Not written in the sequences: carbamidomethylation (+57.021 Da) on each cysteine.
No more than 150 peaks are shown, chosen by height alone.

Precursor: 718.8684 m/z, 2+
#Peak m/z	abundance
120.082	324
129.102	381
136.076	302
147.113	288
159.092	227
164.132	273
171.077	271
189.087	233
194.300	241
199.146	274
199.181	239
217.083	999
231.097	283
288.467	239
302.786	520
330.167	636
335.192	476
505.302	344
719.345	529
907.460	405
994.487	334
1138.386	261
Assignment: TDLLSCLEGITSK
Assignment confidence: high, 99%
Modified residues: only the fixed ones; Formula: C60H105N15O23S; Monoisotopic mass: 1435.7228 Da; Mass error: -0.4 ppm; Bond coverage: 7 of 12; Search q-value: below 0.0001; Precursor neutral mass: 1435.722 Da; Order taken from the database: T1-D2, C6-E8, G9-I10, T11-S12
Annotation: 129.102 (y1-H2O) | 147.113 (y1) | 189.087 (a2) | 217.083 (b2) | 330.167 (b3) | 335.192 (y3) | 505.302 (y5) | 907.460 (y8) | 994.487 (y9)

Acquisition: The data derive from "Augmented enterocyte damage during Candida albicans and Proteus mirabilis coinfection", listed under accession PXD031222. The study covers Candida albicans and Proteus mirabilis HI4320. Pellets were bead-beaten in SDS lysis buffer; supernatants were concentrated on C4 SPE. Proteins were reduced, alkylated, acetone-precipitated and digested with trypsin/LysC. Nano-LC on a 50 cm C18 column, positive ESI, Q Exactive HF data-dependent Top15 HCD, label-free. Experimental condition: strain: HI4320; medium: KBM cell culture medium; treatment: none (unconditioned medium); time: 5 h. Protease used: trypsin. These spectra were measured on Q Exactive HF.